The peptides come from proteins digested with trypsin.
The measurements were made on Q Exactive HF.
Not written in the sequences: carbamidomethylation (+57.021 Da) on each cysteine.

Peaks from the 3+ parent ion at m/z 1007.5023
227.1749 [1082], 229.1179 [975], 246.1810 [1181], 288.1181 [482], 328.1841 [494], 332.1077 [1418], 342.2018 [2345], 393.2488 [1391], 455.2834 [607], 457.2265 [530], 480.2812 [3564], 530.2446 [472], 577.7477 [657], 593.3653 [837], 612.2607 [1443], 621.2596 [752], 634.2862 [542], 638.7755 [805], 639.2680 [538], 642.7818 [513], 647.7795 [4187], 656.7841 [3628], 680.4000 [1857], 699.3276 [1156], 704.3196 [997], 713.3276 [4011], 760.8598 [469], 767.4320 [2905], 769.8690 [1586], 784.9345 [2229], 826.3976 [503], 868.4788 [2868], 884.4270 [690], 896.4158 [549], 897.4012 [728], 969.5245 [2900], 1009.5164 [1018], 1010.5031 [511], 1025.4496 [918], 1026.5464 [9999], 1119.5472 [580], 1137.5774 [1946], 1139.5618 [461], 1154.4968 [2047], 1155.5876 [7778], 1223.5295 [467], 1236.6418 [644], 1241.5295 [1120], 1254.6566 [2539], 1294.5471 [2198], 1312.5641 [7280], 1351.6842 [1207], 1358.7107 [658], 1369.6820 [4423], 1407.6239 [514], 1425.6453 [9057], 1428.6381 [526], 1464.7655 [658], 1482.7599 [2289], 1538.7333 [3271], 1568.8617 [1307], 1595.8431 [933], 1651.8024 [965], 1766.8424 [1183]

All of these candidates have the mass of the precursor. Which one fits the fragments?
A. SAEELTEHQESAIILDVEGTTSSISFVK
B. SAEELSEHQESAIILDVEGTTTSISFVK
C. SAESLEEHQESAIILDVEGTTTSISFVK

The answer is SAEELTEHQESAIILDVEGTTSSISFVK, option A.

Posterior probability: 99%
Explained peaks: internal-II 227.1749; internal-LD 229.1179; y2 246.1810; b3 288.1181; internal-LDV 328.1841; internal-ILD 342.2018; y3 393.2488; internal-IILD 455.2834; internal-LDVE 457.2265; y4 480.2812; b5 530.2446; b10++ 577.7477; y5 593.3653; b11-H2O++ 612.2607; b11++ 621.2596; b12-H2O++ 647.7795; b12++ 656.7841; y6 680.4000; b13-H2O++ 704.3196; b13++ 713.3276; b14-H2O++ 760.8598; y7 767.4320; b14++ 769.8690; y8 868.4788; b8 897.4012; y9 969.5245; y10-NH3 1009.5164; b9 1025.4496; y10 1026.5464; y11-H2O 1137.5774; b10 1154.4968; y11 1155.5876; b11-H2O 1223.5295; y12-H2O 1236.6418; b11 1241.5295; y12 1254.6566; b12-H2O 1294.5471; b12 1312.5641; y13-H2O 1351.6842; y13 1369.6820; b13-H2O 1407.6239; b13 1425.6453; y14-H2O 1464.7655; y14 1482.7599; b14 1538.7333; y15 1595.8431; b15 1651.8024; b16 1766.8424